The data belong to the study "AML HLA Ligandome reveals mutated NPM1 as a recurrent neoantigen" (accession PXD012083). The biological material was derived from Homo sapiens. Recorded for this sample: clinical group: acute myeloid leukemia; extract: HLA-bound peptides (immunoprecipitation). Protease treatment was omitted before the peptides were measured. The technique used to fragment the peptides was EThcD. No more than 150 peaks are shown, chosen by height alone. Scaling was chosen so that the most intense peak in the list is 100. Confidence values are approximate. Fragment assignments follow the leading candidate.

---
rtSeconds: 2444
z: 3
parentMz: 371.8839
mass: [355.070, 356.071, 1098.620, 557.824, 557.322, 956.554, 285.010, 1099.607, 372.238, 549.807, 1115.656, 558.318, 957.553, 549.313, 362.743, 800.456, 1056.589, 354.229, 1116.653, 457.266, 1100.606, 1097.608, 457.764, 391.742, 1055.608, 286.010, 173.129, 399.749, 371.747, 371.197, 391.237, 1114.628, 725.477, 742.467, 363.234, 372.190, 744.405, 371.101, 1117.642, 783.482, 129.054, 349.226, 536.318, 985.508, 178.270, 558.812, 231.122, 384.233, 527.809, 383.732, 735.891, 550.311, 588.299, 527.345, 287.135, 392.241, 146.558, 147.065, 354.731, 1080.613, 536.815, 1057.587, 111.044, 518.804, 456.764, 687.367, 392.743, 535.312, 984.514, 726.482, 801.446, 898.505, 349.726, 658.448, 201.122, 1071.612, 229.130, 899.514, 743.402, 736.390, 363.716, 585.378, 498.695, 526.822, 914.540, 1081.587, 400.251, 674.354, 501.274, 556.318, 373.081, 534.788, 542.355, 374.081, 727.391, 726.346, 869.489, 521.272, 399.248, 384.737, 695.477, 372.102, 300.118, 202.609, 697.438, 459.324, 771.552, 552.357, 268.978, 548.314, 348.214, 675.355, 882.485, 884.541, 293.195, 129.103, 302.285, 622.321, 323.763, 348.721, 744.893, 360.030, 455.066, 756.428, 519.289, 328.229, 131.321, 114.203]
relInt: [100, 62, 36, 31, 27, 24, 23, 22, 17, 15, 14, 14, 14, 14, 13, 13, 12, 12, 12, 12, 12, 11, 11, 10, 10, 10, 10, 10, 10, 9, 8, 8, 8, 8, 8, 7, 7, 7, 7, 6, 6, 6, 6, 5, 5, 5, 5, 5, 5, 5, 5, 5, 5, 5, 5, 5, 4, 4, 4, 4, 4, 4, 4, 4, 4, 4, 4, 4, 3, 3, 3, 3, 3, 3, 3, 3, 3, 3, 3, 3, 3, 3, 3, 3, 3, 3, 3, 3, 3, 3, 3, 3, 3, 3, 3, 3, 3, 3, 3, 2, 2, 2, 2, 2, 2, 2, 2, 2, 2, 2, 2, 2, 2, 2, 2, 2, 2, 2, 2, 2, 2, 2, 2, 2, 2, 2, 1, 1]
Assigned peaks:
697.438 → y(6)
349.226 → y(6)++
399.749 → y(7)++
457.266 → y(8)++
527.345 → z(4)
391.742 → z(7)++
201.122 → b(2)
588.299 → c(6)
687.367 → c(7)
800.456 → c(8)
956.554 → c(9)
391.237 → y(7)-NH3++
783.482 → z(7)+H
898.505 → z(8)+H
173.129 → a(2)
557.322 → p++
349.726 → y(6)++ M+1
392.241 → z(7)++ M+1
392.743 → z(7)++ M+2
400.251 → y(7)++ M+1
457.764 → y(8)++ M+1
557.824 → p++ M+1
899.514 → z(8)+H M+1
957.553 → c(9) M+1
Suggested sequence: SIDTPGVIRR
Posterior probability: 99%
Mods: none
Elemental formula: C47H84N16O15
Matched intensity: 23%
Bond coverage: 7 of 9
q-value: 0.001
From protein: Paired amphipathic helix protein Sin3b (SIN3B, O75182)
Organism: Homo sapiens
Observed mass: 1112.630 Da